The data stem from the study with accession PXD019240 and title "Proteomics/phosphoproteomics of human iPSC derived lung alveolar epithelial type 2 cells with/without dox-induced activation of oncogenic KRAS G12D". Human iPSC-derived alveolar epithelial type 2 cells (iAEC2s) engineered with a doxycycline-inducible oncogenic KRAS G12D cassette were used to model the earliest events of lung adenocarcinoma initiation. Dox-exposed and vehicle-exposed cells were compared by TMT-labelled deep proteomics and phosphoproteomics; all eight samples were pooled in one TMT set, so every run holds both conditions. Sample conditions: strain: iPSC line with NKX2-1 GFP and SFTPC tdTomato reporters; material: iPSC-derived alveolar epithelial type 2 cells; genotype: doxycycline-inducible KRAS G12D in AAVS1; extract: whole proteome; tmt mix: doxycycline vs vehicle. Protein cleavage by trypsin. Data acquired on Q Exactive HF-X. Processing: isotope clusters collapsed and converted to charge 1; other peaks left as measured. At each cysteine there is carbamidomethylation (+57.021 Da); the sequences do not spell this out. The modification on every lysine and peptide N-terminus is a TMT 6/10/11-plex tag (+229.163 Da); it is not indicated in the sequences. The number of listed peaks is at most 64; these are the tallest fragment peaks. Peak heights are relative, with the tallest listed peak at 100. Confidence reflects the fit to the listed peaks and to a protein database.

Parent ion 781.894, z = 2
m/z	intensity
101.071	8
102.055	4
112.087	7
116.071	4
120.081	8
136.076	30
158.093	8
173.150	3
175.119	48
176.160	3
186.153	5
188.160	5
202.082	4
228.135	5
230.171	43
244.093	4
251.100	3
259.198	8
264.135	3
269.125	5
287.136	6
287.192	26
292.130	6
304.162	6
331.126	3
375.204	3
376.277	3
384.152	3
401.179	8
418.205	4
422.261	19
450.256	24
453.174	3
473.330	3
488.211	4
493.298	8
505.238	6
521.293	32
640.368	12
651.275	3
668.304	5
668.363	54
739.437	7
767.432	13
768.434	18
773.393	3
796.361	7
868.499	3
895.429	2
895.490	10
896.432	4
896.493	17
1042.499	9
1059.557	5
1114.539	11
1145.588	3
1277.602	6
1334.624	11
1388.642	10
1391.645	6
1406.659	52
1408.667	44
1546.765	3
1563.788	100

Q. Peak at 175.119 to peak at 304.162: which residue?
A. The spacing of 129.043 matches glutamate (E), whose residue mass is 129.043.

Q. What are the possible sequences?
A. GYAFVQYSNER (99%)

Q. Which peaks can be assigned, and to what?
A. 668.363 -> b_4+, 175.119 -> y_1+, 230.171 -> tag ion, 521.293 -> b_3+, 136.076 -> imm Y, 287.192 -> b_1+, 450.256 -> b_2+, 422.261 -> a_2+, 767.432 -> b_5+, 640.368 -> a_4+, 895.490 -> b_6+, 1042.499 -> y_8+, 259.198 -> a_1+, 158.093 -> y_1-NH3+, 120.081 -> imm F, 401.179 -> y_3-NH3+, 101.071 -> imm Q, 493.298 -> a_3+, 796.361 -> y_6+, 112.087 -> imm R-NH3, 739.437 -> a_5+, 505.238 -> y_4+, 304.162 -> y_2+, 287.136 -> y_2-NH3+, 292.130 -> int(QY), 228.135 -> int(VQ), 668.304 -> y_5+, 102.055 -> imm E, 202.082 -> int(SN), 418.205 -> y_3+, 488.211 -> y_4-NH3+, 244.093 -> int(NE), 375.204 -> int(FVQ), 651.275 -> y_5-NH3+, 264.135 -> int(QY-CO), 1145.588 -> b_8+, 331.126 -> int(SNE), 895.429 -> y_7+

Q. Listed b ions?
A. b1, b2, b3, b4, b5, b6 and b8.

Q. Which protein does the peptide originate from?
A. RNA-binding protein Raly (RALY, Q9UKM9), residues 56 to 66.

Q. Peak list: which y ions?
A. y1, y2, y3, y4, y5, y6, y7 and y8.